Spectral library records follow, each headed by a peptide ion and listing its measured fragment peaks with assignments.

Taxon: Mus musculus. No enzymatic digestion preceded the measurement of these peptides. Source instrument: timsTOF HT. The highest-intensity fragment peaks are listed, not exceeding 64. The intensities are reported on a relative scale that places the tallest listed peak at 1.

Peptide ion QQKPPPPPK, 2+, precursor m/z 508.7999
186.1224;0.05
211.1142;0.05
240.0949;0.06 = b2-NH3
257.1217;0.11 = b2
281.6579;0.05 = b5-NH3^2+
315.6879;0.05
329.6864;0.22 = b6-H2O^2+
329.6940;0.07
338.6940;0.05 = b6^2+
340.2070;0.07
341.2164;0.40 = y3
344.1332;0.07
376.2344;0.05
378.2113;0.08 = b7-H2O^2+
387.2201;0.05 = b7^2+
387.7197;0.05
397.0017;0.06
417.2533;0.06
420.2587;0.08 = y4-H2O
425.4784;0.09
426.7346;0.08 = b8-H2O^2+
435.7444;0.08 = b8^2+
436.2691;0.06
438.2702;0.37 = y4
438.2829;0.09
443.2292;0.05
448.2234;0.05
450.2194;0.05
451.7573;0.05
455.2206;0.06
459.7340;0.07
465.2486;0.26 = b4-NH3
480.2721;0.09
482.6244;0.07
483.7725;0.05
485.2284;0.09
490.2862;0.05
491.7845;0.05
492.2531;0.10
492.2621;0.07
492.2736;0.06
499.7932;0.75 = precursor-H2O^2+
499.9609;0.07
500.2916;1.00 = precursor-NH3^2+
503.2948;0.06
517.3141;0.14
535.3173;0.07
535.3284;0.32 = y5
562.2956;0.05 = b5-NH3
562.3041;0.06
576.3163;0.09
589.3062;0.06
600.3093;0.05
618.3516;0.05
632.3776;0.82 = y6
647.3350;0.06
658.3679;0.16 = b6-H2O
673.3182;0.06
676.3660;0.07 = b6
687.3863;0.06
747.4006;0.05
760.4773;0.20 = y7
762.3525;0.05
791.7295;0.05
How sure: confident

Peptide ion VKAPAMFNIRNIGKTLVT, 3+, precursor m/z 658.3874
228.1320;0.27
228.1672;0.06 = b2
281.1957;0.06 = b3-H2O
299.2058;0.44 = b3
467.2878;0.06
467.5749;0.06
473.2133;0.06
499.3345;0.05
519.2985;0.05
538.2470;0.06
552.9692;0.05
554.8258;0.05
556.1099;0.05
559.3190;0.18
559.9804;0.05
561.2440;0.05
561.3653;0.06 = y5
575.3295;0.07
582.9962;0.08
609.6995;0.10
613.0291;0.06
618.3800;0.11 = y6
618.6938;0.06
621.8446;0.11 = b11^2+
625.3649;0.09 = y17^3+
625.6949;0.26
626.0383;0.05
645.7902;0.06
647.3281;0.05
672.3671;0.07
678.3802;0.09 = b12^2+
681.3812;0.05
688.9133;0.05
698.8801;0.06
707.8843;0.14
719.9080;0.08
720.4009;0.05
725.0546;0.05
728.9030;0.06
737.1128;0.05
741.9949;0.05
753.9286;0.06 = y13^2+
764.4283;0.08
764.4562;0.05
764.9304;0.21
768.9196;0.06
770.9418;0.05 = b14^2+
778.4459;0.26
778.9438;0.29
789.4561;0.08 = y14^2+
800.4672;0.14
805.4587;0.08
812.9556;0.05 = b15-NH3^2+
813.9611;0.29
814.4622;0.40
828.9781;0.10 = y15-H2O^2+
837.9767;1.00 = y15^2+
864.4783;0.07 = y16-H2O^2+
873.4925;0.91 = y16^2+
874.5139;0.06
878.0081;0.05 = b16^2+
889.2925;0.05
915.5054;0.06
938.5399;0.05
How sure: confident

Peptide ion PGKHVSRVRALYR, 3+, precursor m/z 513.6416
231.1222;0.04
373.2202;0.03
389.2339;0.03 = y6^2+
413.9045;0.04
414.2492;0.05
414.5764;0.04
419.9146;0.05
451.2671;0.04 = y3
453.9135;0.03
456.6054;0.07
462.2837;0.16 = y11^3+
470.7460;0.03
475.6127;0.10
476.2816;0.04
478.9395;0.04
481.2881;0.16 = y12^3+
481.6308;0.07
481.9544;0.06
489.8133;0.03
491.3079;0.04
493.6261;0.04
493.6356;0.03
499.6304;0.14
502.2962;0.19 = y8-NH3^2+
505.2775;0.03 = y4-NH3
507.6386;0.10 = precursor-H2O^3+
507.9652;1.00 = precursor-NH3^3+
509.7865;0.04
510.0346;0.04
510.8105;0.08 = y8^2+
522.3024;0.07 = y4
532.9425;0.03
551.8283;0.23 = y9-NH3^2+
551.8430;0.04
560.3375;0.13 = y9^2+
560.3524;0.04
599.3576;0.03
607.8647;0.03
608.3623;0.12
612.3448;0.03
615.3821;0.04
616.3006;0.03
620.3549;0.37 = y10-NH3^2+
628.8712;0.24 = y10^2+
636.3569;0.04
637.0187;0.06
642.3577;0.04
660.8955;0.03
669.4041;0.05
682.8989;0.08 = b12^2+
684.3915;0.03
684.4053;0.06 = y11-NH3^2+
691.9056;0.06
692.4087;0.07
700.4190;0.09
704.4011;0.04
704.9131;0.03
712.4141;0.03 = y12-H2O^2+
712.9193;0.17 = y12-NH3^2+
713.4142;0.22
713.4405;0.03
721.4355;0.13 = y12^2+
721.9274;0.12
761.4453;0.07
How sure: confident

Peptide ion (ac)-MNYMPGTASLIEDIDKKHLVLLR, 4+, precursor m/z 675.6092
250.1177;0.38
278.1124;0.21
288.1004;0.30 = b2
328.1685;0.12
406.1419;0.25
409.1531;0.27 = int. NYM
423.1683;0.16 = a3
428.6923;0.13
451.1634;0.47 = b3
489.1812;0.17
497.2476;0.13
503.8470;0.25 = y8^2+
504.3514;0.36
509.5820;0.17
530.8126;0.14
559.0695;0.12
581.2340;0.12
606.1892;0.13
613.4377;0.14 = y5
618.4019;0.16
621.3643;0.14
646.2663;0.18
649.3857;0.17
654.9091;0.13
663.8772;0.15
665.3348;0.13
686.9574;0.16
700.7488;0.12
701.4182;0.16
706.7458;1.00 = y19^3+
706.7621;0.37
708.3275;0.13
709.5493;0.13
728.4175;0.14
729.5912;0.24
739.9415;0.22 = y12^2+
740.4420;0.27 = y12^2+ iso1
746.1808;0.12
746.4164;0.13
750.4290;0.43 = y20^3+
750.4667;0.13
750.4877;0.13 = y6
751.0992;0.33
751.4465;0.24
756.0883;0.12
773.7667;0.21
789.2570;0.14
796.4720;0.15 = y13^2+
796.8331;0.13
796.9973;0.21
872.4764;0.15
878.5903;0.14 = y7
883.9716;0.12
883.9825;0.20
896.5411;0.13 = y15^2+
897.0394;0.40
927.8685;0.14
930.0049;0.22
932.5547;0.25
963.3834;0.12
1003.0667;0.12
1011.0937;0.30 = y18^2+
1050.6189;0.14 = y19-H2O^2+
1060.1185;0.49
How sure: confident